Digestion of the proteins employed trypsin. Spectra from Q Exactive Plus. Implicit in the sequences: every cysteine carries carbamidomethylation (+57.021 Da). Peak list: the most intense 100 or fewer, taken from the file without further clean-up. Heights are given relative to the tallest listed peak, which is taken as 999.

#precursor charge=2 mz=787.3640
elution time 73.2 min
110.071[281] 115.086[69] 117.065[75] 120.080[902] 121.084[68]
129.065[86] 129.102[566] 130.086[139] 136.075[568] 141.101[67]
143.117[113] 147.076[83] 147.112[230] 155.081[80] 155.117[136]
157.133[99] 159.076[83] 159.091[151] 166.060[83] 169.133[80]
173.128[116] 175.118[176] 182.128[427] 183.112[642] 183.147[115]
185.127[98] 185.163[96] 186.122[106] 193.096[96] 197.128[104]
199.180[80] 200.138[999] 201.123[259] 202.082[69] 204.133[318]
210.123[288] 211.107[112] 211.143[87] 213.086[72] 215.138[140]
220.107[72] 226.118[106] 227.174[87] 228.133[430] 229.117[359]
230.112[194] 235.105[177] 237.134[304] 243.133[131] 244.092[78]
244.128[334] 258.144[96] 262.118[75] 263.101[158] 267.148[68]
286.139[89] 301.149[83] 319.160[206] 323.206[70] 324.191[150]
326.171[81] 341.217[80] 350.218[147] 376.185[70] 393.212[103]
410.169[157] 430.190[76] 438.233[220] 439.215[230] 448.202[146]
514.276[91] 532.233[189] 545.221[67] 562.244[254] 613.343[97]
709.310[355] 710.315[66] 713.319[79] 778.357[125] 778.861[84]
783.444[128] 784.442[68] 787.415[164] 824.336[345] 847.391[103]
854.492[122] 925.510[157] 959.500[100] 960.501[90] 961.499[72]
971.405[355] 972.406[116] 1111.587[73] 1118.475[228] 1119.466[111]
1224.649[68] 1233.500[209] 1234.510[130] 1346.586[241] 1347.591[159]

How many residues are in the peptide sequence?
Length: 13 residues.

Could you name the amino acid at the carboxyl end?
K = lysine.

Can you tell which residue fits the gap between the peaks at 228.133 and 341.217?
The interval measures 113.084 and matches leucine or isoleucine (L/I), residue mass 113.084.

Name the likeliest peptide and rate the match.
QVLDFFDFNEDGK
Conf.: very strong
Next best: none

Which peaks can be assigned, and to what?
m/z 120.080: imm(F)
m/z 121.084: imm(F) isotope
m/z 129.102: y1-H2O
m/z 130.086: y1-NH3
m/z 147.112: y1
m/z 186.122: y2-H2O
m/z 200.138: a2
m/z 201.123: int. LD-CO
m/z 204.133: y2
m/z 210.123: b2-H2O
m/z 211.107: b2-NH3
m/z 228.133: b2
m/z 229.117: int. LD
m/z 235.105: int. DF-CO
m/z 244.092: int. NE
m/z 262.118: int. FN
m/z 263.101: int. DF
m/z 301.149: y3-H2O
m/z 319.160: y3
m/z 323.206: b3-H2O
m/z 324.191: b3-NH3
m/z 341.217: b3
m/z 376.185: int. LDF
m/z 410.169: int. DFF
m/z 430.190: y4-H2O
m/z 438.233: b4-H2O
m/z 439.215: b4-NH3
m/z 448.202: y4
m/z 545.221: y5-NH3
m/z 562.244: y5
m/z 709.310: y6
m/z 710.315: y6 isotope
m/z 778.357: precursor-H2O++
m/z 778.861: precursor-H2O++ isotope
m/z 824.336: y7
m/z 847.391: b7-H2O
m/z 971.405: y8
m/z 972.406: y8 isotope
m/z 1118.475: y9
m/z 1233.500: y10
m/z 1234.510: y10 isotope
m/z 1346.586: y11
m/z 1347.591: y11 isotope

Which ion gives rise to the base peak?
Peak at m/z 200.138, assigned a2: the first 2 residues (QV), charge 1+, minus CO.